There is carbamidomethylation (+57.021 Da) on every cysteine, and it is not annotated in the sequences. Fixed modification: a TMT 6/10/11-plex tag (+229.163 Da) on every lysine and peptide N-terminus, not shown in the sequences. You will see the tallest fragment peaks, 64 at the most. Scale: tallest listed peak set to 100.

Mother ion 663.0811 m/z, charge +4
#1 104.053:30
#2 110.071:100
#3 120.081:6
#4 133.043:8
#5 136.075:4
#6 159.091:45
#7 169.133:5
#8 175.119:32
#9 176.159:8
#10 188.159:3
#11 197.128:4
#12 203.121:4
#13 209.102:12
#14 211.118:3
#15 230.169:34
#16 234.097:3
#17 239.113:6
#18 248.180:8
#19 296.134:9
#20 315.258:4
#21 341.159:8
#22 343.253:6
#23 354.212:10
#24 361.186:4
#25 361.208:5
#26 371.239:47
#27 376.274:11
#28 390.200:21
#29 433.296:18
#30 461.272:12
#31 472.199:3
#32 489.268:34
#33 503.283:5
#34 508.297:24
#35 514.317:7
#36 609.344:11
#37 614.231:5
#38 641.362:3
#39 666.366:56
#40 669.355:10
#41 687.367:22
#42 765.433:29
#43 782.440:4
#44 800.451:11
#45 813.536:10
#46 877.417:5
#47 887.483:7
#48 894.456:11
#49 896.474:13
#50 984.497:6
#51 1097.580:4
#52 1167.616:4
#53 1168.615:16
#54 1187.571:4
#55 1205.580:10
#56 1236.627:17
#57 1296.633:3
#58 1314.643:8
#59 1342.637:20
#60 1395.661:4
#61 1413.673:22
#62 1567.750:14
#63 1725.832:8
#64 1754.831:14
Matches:
  CVPTLSCGTHAPGWMVGTHPVR (confidence 0.99)
PTMs: only the fixed ones
Chemical formula: C112[13C]4H182N33[15N]O31S3
Monoisotopic mass: 2648.2977 Da
Mass error: -0.9 ppm
Share of listed intensity explained: 80%
Backbone bonds with an ion: 16 of 21
Observed mass: 2648.295 Da
Order not fixed by the main ion series: P3-T4, C7-T9, P12-G13, P20-V21
Matched peaks: 104.053 (imm M), 110.071 (imm H), 133.043 (imm C(cam)), 159.091 (imm W), 169.133 (internal VP-CO), 175.119 (y1), 197.128 (internal VP), 209.102 (internal HA), 211.118 (internal TH-CO), 230.169 (cleaved tag), 239.113 (internal TH), 296.134 (internal GTH), 341.159 (internal PGW), 354.212 (y3-NH3), 371.239 (y3), 390.200 (b1), 461.272 (a2), 472.199 (internal PGWM), 489.268 (b2), 508.297 (y4), 609.344 (y5), 666.366 (y6), 669.355 (b4-H2O), 687.367 (b4), 765.433 (y7), 782.440 (b5-H2O), 800.451 (b5), 877.417 (b14^2), 887.483 (b6), 896.474 (y8), 1187.571 (b9-H2O), 1205.580 (b9), 1236.627 (y11), 1314.643 (a10), 1342.637 (b10), 1395.661 (b11-H2O), 1413.673 (b11), 1567.750 (b13)

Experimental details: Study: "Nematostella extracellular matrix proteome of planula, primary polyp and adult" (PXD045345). The biological material was derived from Nematostella vectensis. Sample details: material: decellularized mesoglea (extracellular matrix). Cleavage enzyme: trypsin. Source instrument: Q Exactive.